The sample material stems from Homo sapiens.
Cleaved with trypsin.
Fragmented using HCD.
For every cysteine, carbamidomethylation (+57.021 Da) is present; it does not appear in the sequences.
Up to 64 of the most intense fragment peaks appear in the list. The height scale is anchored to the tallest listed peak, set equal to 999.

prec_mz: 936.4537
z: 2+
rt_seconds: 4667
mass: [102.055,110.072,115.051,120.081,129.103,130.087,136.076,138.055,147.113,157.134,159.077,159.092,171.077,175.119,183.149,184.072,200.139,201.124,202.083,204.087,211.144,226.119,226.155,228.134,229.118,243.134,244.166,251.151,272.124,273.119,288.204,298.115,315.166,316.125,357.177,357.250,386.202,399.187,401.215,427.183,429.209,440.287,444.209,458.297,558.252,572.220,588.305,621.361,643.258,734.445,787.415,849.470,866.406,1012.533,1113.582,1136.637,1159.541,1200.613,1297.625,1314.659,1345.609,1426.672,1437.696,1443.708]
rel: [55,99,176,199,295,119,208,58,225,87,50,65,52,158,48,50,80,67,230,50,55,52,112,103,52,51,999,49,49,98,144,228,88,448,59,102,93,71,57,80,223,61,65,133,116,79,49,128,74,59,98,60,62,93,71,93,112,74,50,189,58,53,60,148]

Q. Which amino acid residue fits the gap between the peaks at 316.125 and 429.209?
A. The difference is 113.084, which corresponds to leucine or isoleucine (L/I), residue mass 113.084.

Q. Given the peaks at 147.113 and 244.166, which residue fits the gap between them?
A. The separation is 97.053, consistent with proline (P) at residue mass 97.053.

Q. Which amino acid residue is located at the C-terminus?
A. Lysine, K.

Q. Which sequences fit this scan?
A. [Carbamyl]-ASNLENSTYDLYTIPK - 0.99

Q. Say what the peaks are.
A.
- y1, 147.113
- y2, 244.166
- y3, 357.250
- y4, 458.297
- y5, 621.361
- y6, 734.445
- y7, 849.470
- y8, 1012.533
- y9, 1113.582
- y10, 1200.613
- y11, 1314.659
- y12, 1443.708
- b1, 115.051
- b2, 202.083
- b3, 316.125
- b4, 429.209
- b5, 558.252
- y1-H2O, 129.103
- y1-NH3, 130.087
- y2-H2O, 226.155
- y4-H2O, 440.287
- y11-NH3, 1297.625
- y12-NH3, 1426.672
- b2-H2O, 184.072
- b3-H2O, 298.115
- a4, 401.215
- internal-IP-CO, 183.149
- internal-NL-CO, 200.139
- internal-DL-CO, 201.124
- internal-IP, 211.144
- internal-NL, 228.134
- internal-DL, 229.118
- internal-LE, 243.134
- internal-SNL, 315.166
- internal-NLE, 357.177
- internal-SNLE, 444.209
- imm(E), 102.055
- imm(Y), 136.076

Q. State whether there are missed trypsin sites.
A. Missed sites: 0.